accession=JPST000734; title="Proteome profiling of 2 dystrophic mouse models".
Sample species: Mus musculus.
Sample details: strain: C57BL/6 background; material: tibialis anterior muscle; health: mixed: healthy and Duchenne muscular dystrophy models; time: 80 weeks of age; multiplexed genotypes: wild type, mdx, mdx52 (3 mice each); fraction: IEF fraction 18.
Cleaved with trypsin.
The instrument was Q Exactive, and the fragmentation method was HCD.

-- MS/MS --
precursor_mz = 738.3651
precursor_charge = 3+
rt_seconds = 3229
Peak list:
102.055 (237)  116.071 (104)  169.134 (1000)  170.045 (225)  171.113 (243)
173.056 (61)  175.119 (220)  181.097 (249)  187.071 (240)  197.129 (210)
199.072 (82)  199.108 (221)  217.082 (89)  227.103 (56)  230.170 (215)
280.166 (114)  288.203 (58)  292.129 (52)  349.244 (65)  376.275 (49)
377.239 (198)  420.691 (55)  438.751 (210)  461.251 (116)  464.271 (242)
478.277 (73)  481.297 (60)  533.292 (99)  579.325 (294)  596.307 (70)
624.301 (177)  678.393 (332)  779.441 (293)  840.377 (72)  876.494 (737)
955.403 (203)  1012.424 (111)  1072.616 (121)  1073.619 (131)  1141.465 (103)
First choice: [TMT6plex]-FSC[Carbamidomethyl]DTDGEPVPTVTW[Trp->Kynurenin]LR
Match probability: 0.90
Backbone bonds with an ion: 14 of 16
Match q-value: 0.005
From protein: Titin (Ttn, A2ASS6)
Taxon: Mus musculus
Order taken from the database: D4-T5, P9-V10
Assignments:
mz,ion
102.055,imm E
169.134,internal PV-CO
171.113,internal PT-CO
173.056,internal DG
175.119,y1+
181.097,internal PT-H2O
187.071,internal GE
197.129,internal PV
199.072,internal DT-H2O
199.108,internal PT
217.082,internal DT
227.103,internal EP
230.170,cleaved tag
288.203,y2+
292.129,internal TW[Trp->Kynurenin]
349.244,a1+
377.239,b1+
438.751,y7++
461.251,y3-NH3+
464.271,b2+
478.277,y3+
579.325,y4+
596.307,a3+
624.301,b3+
678.393,y5+
779.441,y6+
840.377,b5+
876.494,y7+
955.403,b6+
1012.424,b7+
1072.616,y9+
1073.619,y9+ isotope
1141.465,b8+